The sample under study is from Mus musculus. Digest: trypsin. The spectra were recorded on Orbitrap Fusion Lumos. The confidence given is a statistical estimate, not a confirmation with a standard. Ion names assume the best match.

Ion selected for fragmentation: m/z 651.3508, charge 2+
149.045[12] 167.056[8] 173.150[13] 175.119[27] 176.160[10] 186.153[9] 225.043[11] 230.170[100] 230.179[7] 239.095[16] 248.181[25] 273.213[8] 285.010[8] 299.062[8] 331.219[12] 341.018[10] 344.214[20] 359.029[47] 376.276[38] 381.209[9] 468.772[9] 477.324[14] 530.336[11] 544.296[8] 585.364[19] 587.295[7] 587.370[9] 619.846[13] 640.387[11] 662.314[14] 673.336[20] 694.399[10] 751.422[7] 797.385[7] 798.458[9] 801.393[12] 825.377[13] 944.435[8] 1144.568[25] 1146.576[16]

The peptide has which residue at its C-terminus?
K (lysine).

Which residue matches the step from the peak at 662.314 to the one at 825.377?
The gap amounts to 163.063; the matching residue is tyrosine (Y) at residue mass 163.063.

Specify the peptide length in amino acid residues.
Number of residues: 7.

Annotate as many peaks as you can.
376.276 y1; 477.324 y2; 640.387 y3; 798.458 y5; 344.214 b1; 662.314 b4; 825.377 b5; 797.385 a5; 230.170 intact tag

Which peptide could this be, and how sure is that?
(+229.16)-NC(+57.02)GTYTK(+229.16) 99%

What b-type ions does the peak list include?
b1, b4 and b5.

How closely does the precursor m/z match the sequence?
Calc. m/z 651.3498, error +1.5 ppm.